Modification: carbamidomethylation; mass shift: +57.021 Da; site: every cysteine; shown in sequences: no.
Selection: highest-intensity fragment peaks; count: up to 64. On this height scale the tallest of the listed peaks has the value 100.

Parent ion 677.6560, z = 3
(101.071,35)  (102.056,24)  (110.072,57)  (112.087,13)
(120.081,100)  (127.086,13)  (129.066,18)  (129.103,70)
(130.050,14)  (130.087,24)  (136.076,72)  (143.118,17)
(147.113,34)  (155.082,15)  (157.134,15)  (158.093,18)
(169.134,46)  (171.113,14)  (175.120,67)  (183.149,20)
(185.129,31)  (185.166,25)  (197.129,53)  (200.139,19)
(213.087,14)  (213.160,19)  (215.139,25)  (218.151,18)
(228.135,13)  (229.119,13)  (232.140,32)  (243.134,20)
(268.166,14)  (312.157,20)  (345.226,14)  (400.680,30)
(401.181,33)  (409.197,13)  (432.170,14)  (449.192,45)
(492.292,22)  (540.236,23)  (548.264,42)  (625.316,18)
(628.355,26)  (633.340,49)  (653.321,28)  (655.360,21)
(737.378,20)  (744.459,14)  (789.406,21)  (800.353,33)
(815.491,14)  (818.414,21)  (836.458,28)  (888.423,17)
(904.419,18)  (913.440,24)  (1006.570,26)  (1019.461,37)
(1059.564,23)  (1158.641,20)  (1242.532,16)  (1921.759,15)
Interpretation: RHDMLM[Oxidation]IVDDIQVGCGR (firm)
Formula: C82H139N27O27S3
Monoisotopic mass: 2029.9496 Da
Error: -1.7 ppm
Precursor neutral mass: 2029.946 Da
Order taken from the database: R1-D3, I11-Q12, G14-C15
Peak labels:
- 175.120: y1
- 232.140: y2
- 449.192: y4
- 548.264: y5
- 789.406: y7
- 904.419: y8
- 1019.461: y9
- 409.197: b3
- 540.236: b4
- 653.321: b5
- 800.353: b6
- 400.680: b6++
- 913.440: b7
- 158.093: y1-NH3
- 432.170: y4-NH3
- 101.071: Imm-Q
- 110.072: Imm-H
- 112.087: Imm-R-NH3

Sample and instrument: The sample originates from Bordetella bronchiseptica. Sample conditions: material: cells; medium: Stainer-Scholte medium. Proteolysis: trypsin. What were the spectra measured on? Q Exactive.